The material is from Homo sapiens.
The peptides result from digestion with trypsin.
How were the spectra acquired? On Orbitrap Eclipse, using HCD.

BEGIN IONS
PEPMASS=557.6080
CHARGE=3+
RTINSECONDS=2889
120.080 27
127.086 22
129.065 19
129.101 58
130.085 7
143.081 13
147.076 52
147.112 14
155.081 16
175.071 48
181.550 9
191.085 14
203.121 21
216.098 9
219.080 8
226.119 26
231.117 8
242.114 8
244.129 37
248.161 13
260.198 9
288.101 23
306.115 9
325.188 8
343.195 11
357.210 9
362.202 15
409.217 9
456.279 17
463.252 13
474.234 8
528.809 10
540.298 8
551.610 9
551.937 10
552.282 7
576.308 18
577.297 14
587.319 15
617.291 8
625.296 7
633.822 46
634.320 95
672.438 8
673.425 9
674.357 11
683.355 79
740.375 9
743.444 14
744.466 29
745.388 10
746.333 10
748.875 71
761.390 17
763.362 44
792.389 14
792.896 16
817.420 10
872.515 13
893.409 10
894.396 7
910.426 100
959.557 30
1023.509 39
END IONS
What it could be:
1. SSMVDKIFEGNTNTK (99%)
Mods: none
Precursor error: +2.4 ppm
Share of listed intensity explained: 75%
Backbone bonds with an ion: 14 of 14
Protein's organism: Homo sapiens
Stretches of unproven order: none
Fragment annotation:
m/z 147.112: y1
m/z 248.161: y2
m/z 362.202: y3
m/z 463.252: y4
m/z 577.297: y5
m/z 634.320: y6
m/z 763.362: y7
m/z 910.426: y8
m/z 1023.509: y9
m/z 576.308: y10^2
m/z 633.822: y11^2
m/z 683.355: y12^2
m/z 748.875: y13^2
m/z 792.389: y14^2
m/z 175.071: b2
m/z 306.115: b3
m/z 761.390: b7
m/z 129.101: y1-H2O
m/z 130.085: y1-NH3
m/z 617.291: y6-NH3
m/z 746.333: y7-NH3
m/z 893.409: y8-NH3
m/z 625.296: y11-NH3^2
m/z 674.357: y12-H2O^2
m/z 740.375: y13-NH3^2
m/z 288.101: b3-H2O
m/z 147.076: a2
m/z 551.610: parent-H2O^3
m/z 551.937: parent-NH3^3
m/z 191.085: SM-CO internal
m/z 203.121: MV-CO internal
m/z 216.098: NT internal
m/z 219.080: SM internal
m/z 231.117: MV internal
m/z 244.129: DK internal
m/z 456.279: VDKI internal
m/z 120.080: imm. F
m/z 792.896: y14^2 iso1